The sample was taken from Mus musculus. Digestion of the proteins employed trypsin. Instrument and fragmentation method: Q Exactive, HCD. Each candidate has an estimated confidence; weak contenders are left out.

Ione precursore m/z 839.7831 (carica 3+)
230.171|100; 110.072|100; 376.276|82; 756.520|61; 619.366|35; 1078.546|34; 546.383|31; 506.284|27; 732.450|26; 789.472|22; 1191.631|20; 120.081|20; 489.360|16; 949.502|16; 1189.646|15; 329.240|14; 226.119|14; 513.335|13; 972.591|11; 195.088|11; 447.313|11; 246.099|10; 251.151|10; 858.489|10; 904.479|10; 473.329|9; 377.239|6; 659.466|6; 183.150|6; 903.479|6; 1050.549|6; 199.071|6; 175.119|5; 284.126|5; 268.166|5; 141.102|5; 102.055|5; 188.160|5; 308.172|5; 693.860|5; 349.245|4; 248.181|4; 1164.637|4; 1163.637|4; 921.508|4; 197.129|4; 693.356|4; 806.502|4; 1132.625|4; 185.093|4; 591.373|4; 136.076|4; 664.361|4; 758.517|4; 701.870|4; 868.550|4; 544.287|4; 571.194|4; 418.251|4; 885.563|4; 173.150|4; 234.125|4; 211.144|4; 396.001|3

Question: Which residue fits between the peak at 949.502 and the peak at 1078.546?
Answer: The two peaks differ by 129.044; this matches glutamate (E), residue mass 129.043.

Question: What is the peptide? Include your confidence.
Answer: (+229.16)-FELLGC(+57.02)ELHGC(+57.02)SEPLGLK(+229.16), very strong

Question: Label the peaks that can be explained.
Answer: imm(E) at 102.055, imm(H) at 110.072, imm(F) at 120.081, PL-CO internal at 183.150, HG internal at 195.088, PL internal at 211.144, tag ion at 230.171, LH internal at 251.151, PLG internal at 268.166, LHG internal at 308.172, a1 at 349.245, y1 at 376.276, b1 at 377.239, y2 at 489.360, b2 at 506.284, y3 at 546.383, a3 at 591.373, b3 at 619.366, y4 at 659.466, b10(2+) at 693.356, b10(2+) iso1 at 693.860, b4 at 732.450, y5 at 756.520, b5 at 789.472, y6 at 885.563, a6 at 921.508, b6 at 949.502, y7 at 972.591, a7 at 1050.549, b7 at 1078.546, y8 at 1132.625, a8 at 1163.637, a8 iso1 at 1164.637, y9 at 1189.646, b8 at 1191.631